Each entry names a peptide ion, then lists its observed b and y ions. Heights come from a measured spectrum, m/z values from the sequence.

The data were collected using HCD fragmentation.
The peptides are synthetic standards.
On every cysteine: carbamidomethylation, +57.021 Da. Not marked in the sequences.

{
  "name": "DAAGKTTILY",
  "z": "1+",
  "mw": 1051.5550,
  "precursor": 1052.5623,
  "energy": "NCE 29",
  "masses": [187.0713,258.1085,295.1652,315.1299,443.2249,544.2725,645.3203,738.4396,758.4043,795.4611,866.4982,871.4883,937.5353],
  "heights": [15,24,6,36,55,86,68,10,100,11,7,56,7],
  "ann": ["b2","b3","y2","b4","b5","b6","b7","y6","b8","y7","y8","b9","y9"]
}

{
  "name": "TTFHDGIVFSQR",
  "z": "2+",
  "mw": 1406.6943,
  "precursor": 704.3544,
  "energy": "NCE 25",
  "masses": [175.1190,203.1026,303.1775,390.2096,487.2299,529.7725,537.2780,602.2569,603.3067,636.3464,653.8306,659.2784,749.4304,772.3624,806.4519,871.4308,921.4789,1018.4993,1058.5377,1205.6062,1233.5898],
  "heights": [7,8,5,14,23,100,21,27,99,32,15,7,5,18,52,14,67,7,30,10,2],
  "ann": ["y1","b2","y2","y3","b4","y9++","y4","b5","y10++","y5","y11++","b6","y6","b7","y7","b8","y8","b9","y9","y10","b11"]
}

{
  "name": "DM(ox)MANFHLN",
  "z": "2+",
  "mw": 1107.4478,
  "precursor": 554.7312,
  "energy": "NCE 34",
  "masses": [133.0608,246.1448,263.0696,358.1797,383.2037,394.1101,465.1472,530.2722,644.3151,715.3522,846.3927],
  "heights": [100,21,94,46,41,23,4,15,21,51,28],
  "ann": ["y1","y2","b2","y6++","y3","b3","b4","y4","y5","y6","y7"]
}

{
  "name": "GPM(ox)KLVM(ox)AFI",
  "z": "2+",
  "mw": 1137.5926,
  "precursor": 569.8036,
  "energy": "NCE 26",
  "masses": [132.1019,155.0815,279.1703,302.1169,350.2074,395.2035,430.2119,430.7221,497.2428,504.2563,541.2928,543.2960,596.3112,642.3643,789.3997,837.4903,860.4368,984.5257,1007.5052],
  "heights": [14,5,53,5,8,18,12,100,12,59,5,12,3,27,27,8,74,5,24],
  "ann": ["y1","b2","y2","b3","y3","b7++","b4","b8++","y4","b9++","y9++","b5","y5","b6","b7","y7","b8","y8","b9"]
}

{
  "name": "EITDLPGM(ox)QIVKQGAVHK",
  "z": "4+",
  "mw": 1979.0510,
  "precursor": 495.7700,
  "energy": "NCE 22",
  "masses": [147.1128,243.1339,384.2298,433.7640,437.9116,459.2086,470.2625,490.3060,507.9572,546.2995,554.3353,572.2926,579.9821,627.8530,656.3637,704.8901,726.3668,761.4321],
  "heights": [2,4,1,5,3,4,100,2,20,4,5,3,17,3,8,43,1,3],
  "ann": ["y1","b2","y7++","y8++","y12+++","b4","y13+++","y9++","y14+++","y15+++","y10++","b5","y16+++","y11++","y12++","y13++","b7","y14++"]
}

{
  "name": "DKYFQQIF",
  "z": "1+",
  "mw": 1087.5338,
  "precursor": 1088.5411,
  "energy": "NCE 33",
  "masses": [166.0863,244.1292,279.1703,407.1925,535.2875,554.2609,682.3195,810.3781,923.4622,973.5142],
  "heights": [36,74,20,100,11,66,50,55,37,6],
  "ann": ["y1","b2","y2","b3","y4","b4","b5","b6","b7","y7"]
}

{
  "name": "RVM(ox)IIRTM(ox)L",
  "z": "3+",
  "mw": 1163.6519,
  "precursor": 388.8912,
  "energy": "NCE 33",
  "masses": [132.1019,202.1097,256.1768,279.1373,393.2444,403.2122,443.7682,516.2963,517.2859,536.2861,629.3803,649.3702,762.4542],
  "heights": [36,67,96,5,78,100,60,31,28,43,6,28,12],
  "ann": ["y1","b3++","b2","y2","b6++","b3","b7++","b4","b8++","y4","b5","y5","y6"]
}

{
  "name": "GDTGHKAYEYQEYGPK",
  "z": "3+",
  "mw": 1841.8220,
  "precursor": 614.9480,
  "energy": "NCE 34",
  "masses": [147.1128,173.0557,244.1656,274.1034,301.1870,331.1248,334.1616,361.1794,415.6932,442.7111,464.2504,468.1837,480.2145,561.7462,593.2930,596.2787,625.7755,667.3158,688.3301,690.2968,721.3515,756.8595,785.3702,830.3792,835.8941,884.4149,959.4218,1013.4575,1122.4851,1176.5208,1247.5579,1375.6528],
  "heights": [14,31,57,9,93,2,4,3,10,9,100,20,13,5,82,24,4,31,18,4,88,16,15,15,16,98,24,37,4,22,28,13],
  "ann": ["y1","b2","y2","b3","y3","b4","b7++","y6++","b8++","y7++","y4","b5","b9++","b10++","y5","b6","b11++","b7","y11++","b12++","y6","y12++","y13++","b8","y14++","y7","b9","y8","b10","y9","y10","y11"]
}

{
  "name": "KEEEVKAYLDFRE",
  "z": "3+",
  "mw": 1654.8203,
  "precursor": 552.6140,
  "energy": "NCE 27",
  "masses": [148.0604,258.1448,387.1874,407.7189,421.7058,451.2299,457.2243,489.2505,516.2300,521.2719,545.7926,566.2569,570.8060,603.3060,615.2985,635.3273,679.3409,699.8486,743.3934,764.3699,814.4305,842.4043,913.4414,1041.5364],
  "heights": [17,6,3,26,9,100,6,20,17,17,9,69,31,43,46,6,74,51,23,94,9,63,51,6],
  "ann": ["y1","b2","b3","b7++","y6++","y3","y7++","b8++","b4","y8++","b9++","y4","y9++","b10++","b5","y10++","y5","y11++","b6","y12++","b7","y6","y7","y8"]
}

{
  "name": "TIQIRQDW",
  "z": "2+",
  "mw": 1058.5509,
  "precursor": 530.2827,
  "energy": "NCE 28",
  "masses": [205.0972,215.1390,320.1241,343.1976,423.2169,479.7589,604.2838,612.3828,717.3679,740.4413,845.4265,855.4683],
  "heights": [28,26,4,11,7,5,14,3,27,3,100,11],
  "ann": ["y1","b2","y2","b3","y6++","y7++","y4","b5","y5","b6","y6","b7"]
}